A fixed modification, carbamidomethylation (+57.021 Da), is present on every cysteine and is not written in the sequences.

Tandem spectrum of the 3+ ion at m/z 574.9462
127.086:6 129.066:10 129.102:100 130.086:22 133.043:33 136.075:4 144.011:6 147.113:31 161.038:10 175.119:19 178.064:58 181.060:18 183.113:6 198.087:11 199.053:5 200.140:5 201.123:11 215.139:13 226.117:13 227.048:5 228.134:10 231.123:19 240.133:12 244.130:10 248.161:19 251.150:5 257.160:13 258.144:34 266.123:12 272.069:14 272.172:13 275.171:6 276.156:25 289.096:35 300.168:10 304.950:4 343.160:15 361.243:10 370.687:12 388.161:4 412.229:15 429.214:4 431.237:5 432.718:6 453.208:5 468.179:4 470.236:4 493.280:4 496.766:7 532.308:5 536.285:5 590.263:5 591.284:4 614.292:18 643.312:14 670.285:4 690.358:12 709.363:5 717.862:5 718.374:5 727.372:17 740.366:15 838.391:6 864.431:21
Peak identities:
y1-18	129.102
y1-17	130.086
a1	133.043
y1	147.113
y2-18	257.160
y2-17	258.144
b2-17	272.069
y2	275.171
b2	289.096
int QVD	343.160
b3	388.161
y3	412.229
y7^2+	432.718
int HLSD	453.208
int SDHQ	468.179
y8^2+	496.766
y5	614.292
y6-18	709.363
y12^2+	717.862
y6	727.372
y7	864.431
Call: CQVDLDKHLSDHQK
Reliability: confident
Calculated mass: 1721.8155 Da | Bonds covered: 9 of 13 | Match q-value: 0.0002 | Residues the ladder does not order: C1-Q2, D4-D6, S10-D11

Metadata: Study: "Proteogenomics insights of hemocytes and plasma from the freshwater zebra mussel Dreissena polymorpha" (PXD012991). The sample under study is from Dreissena polymorpha. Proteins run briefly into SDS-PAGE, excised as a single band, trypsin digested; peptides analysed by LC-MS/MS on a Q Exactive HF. The sample was digested using trypsin.